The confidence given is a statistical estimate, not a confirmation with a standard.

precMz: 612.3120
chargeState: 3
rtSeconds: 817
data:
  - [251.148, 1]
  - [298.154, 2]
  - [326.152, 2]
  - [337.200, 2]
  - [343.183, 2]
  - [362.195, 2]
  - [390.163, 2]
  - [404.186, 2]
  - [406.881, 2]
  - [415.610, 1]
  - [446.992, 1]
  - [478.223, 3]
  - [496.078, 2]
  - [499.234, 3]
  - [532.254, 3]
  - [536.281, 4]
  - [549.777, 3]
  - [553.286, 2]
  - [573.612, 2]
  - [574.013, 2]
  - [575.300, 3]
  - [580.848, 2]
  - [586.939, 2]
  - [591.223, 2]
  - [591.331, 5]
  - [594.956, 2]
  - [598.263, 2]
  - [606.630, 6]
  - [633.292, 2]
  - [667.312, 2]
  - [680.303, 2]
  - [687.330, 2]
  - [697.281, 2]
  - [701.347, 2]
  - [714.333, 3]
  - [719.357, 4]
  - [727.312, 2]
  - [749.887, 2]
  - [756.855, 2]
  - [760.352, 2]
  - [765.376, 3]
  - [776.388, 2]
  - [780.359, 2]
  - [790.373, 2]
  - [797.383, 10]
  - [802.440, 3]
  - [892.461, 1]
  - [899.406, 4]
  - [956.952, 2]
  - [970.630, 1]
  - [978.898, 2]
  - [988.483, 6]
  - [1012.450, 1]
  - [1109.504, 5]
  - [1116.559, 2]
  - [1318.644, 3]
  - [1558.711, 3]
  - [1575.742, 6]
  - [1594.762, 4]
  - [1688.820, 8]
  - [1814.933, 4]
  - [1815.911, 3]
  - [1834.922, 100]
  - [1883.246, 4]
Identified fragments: y5(2+) 337.20 | y6 802.44 | y9 1116.56 | y11 1318.64 | y13(2+) 797.38 | b14 1688.82 | y9-H2O(2+) 549.78 | y13-H2O 1575.74 | y13-CH4SO(2+) 765.38 | p-NH3(3+) 606.63 | p 1834.92
Hits:
1. IKQM(ox)TTQGEELREQK, probability 90%
Modified residues: oxidation on M4 | Chemical formula: C75H131N23O28S | Calculated monoisotopic mass: 1833.9255 Da | Error: -6.1 ppm | Share of listed intensity explained: 53% | Bond coverage: 6 of 14 | Source protein: Golgin subfamily A member 4 (GOLGA4, Q13439) | Protein positions: 391-405 | Protein's organism: Homo sapiens | Observed mass: 1833.914 Da

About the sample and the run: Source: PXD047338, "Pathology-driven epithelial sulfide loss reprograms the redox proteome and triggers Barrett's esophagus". Species of origin: Homo sapiens. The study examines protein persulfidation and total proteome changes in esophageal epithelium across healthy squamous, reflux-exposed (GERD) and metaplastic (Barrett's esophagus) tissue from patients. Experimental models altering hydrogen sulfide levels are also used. Conditions of this sample: material: esophageal biopsy. Enzymatic digestion was performed using trypsin. These spectra were measured on timsTOF Pro 2.